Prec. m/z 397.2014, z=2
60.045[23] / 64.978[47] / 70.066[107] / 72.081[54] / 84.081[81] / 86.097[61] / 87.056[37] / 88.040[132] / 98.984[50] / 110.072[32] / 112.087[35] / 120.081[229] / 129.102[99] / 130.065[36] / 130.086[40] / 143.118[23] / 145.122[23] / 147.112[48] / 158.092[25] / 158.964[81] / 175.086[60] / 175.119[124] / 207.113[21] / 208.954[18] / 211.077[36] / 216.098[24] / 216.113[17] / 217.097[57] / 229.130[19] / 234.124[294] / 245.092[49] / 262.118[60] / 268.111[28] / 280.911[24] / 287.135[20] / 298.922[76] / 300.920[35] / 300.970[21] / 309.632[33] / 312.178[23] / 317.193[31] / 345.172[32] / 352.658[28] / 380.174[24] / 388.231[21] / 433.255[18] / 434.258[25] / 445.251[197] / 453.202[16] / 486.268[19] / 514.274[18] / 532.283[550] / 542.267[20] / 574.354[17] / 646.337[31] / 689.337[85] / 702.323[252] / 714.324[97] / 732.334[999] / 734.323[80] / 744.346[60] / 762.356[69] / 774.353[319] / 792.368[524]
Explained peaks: 60.045 -> immonium S, 87.056 -> a1, 112.087 -> immonium R-NH3, 120.081 -> immonium F, 158.092 -> y1-NH3, 175.119 -> y1, 216.098 -> int SGA, 229.130 -> y2-NH3, 234.124 -> a2, 245.092 -> b2-NH3, 262.118 -> b2, 287.135 -> int SGAA, 317.193 -> y3, 388.231 -> y4, 445.251 -> y5, 514.274 -> y6-H2O, 532.283 -> y6
Interpretation: NFSGAAAR
Assignment confidence: high
Mods: none
Calculated mass: 792.3879 Da
Error: +0.5 ppm
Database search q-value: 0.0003
Species: Nitrososphaera viennensis
Neutral mass: 792.388 Da
Order not shown by the fragments: N1-F2

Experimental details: The analysed material came from Nitrososphaera viennensis EN76. The sample: strain: EN76; material: membrane fraction; medium: freshwater medium with ammonium chloride and pyruvate; setting: continuous bioreactor culture; extract: n-dodecyl-beta-D-maltoside solubilised membrane proteins, gel bands. Digested with trypsin. What were the spectra measured on? Q Exactive HF. Where isotope peaks gave a fragment's charge, it was converted to its singly charged m/z.